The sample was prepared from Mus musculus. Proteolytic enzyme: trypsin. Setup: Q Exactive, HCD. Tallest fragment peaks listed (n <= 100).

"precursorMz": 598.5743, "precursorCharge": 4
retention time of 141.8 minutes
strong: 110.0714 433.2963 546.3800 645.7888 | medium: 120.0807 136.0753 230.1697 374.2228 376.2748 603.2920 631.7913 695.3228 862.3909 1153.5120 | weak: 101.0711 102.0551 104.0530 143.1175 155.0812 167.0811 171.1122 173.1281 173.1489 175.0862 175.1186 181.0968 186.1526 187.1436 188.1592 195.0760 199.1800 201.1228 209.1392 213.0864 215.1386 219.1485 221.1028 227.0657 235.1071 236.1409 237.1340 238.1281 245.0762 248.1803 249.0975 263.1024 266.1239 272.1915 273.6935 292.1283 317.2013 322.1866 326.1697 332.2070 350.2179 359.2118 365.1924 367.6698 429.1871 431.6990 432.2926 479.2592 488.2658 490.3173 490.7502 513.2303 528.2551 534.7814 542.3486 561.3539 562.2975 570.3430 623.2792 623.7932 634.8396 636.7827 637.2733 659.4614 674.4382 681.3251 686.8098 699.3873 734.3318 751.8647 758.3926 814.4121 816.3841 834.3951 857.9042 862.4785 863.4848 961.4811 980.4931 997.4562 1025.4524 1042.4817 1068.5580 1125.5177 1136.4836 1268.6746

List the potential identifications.
[TMT6plex]-GSNDMQYQHVIETLIGK[TMT6plex] (confident)

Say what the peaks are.
101.0711 -> Imm-Q; 102.0551 -> Imm-E; 104.0530 -> Imm-M; 110.0714 -> Imm-H; 136.0753 -> Imm-Y; 143.1175 -> internal-IG-CO; 171.1122 -> internal-IG; 187.1436 -> internal-TL-CO; 209.1392 -> internal-HV-CO; 215.1386 -> internal-TL; 230.1697 -> cleaved tag; 237.1340 -> internal-HV; 238.1281 -> internal-QH-CO; 266.1239 -> internal-QH; 273.6935 -> y3²⁺; 292.1283 -> internal-QY; 350.2179 -> internal-HVI; 365.1924 -> internal-QHV; 374.2228 -> b2; 376.2748 -> y1; 429.1871 -> internal-YQH; 433.2963 -> y2; 479.2592 -> internal-HVIE; 488.2658 -> b3; 528.2551 -> internal-YQHV; 542.3486 -> y8-H2O²⁺; 546.3800 -> y3; 603.2920 -> b4; 636.7827 -> b9-H2O²⁺; 637.2733 -> b9-NH3²⁺; 645.7888 -> b9²⁺; 659.4614 -> y4; 686.8098 -> b10-NH3²⁺; 695.3228 -> b10²⁺; 734.3318 -> b5; 751.8647 -> b11²⁺; 816.3841 -> b12²⁺; 834.3951 -> a6; 857.9042 -> b13-H2O²⁺; 862.3909 -> b6; 997.4562 -> a7; 1025.4524 -> b7; 1125.5177 -> a8; 1136.4836 -> b8-NH3; 1153.5120 -> b8

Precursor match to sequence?
The theoretical value, m/z 598.5740, yields a relative error of +0.5 ppm.

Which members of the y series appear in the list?
y1, y2, y3 and y4.

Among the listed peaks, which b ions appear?
b2, b3, b4, b5, b6, b7, b8, b9, b10, b11 and b12.

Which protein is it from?
T-complex protein 1 subunit epsilon (Cct5, P80316), residues 497 to 513.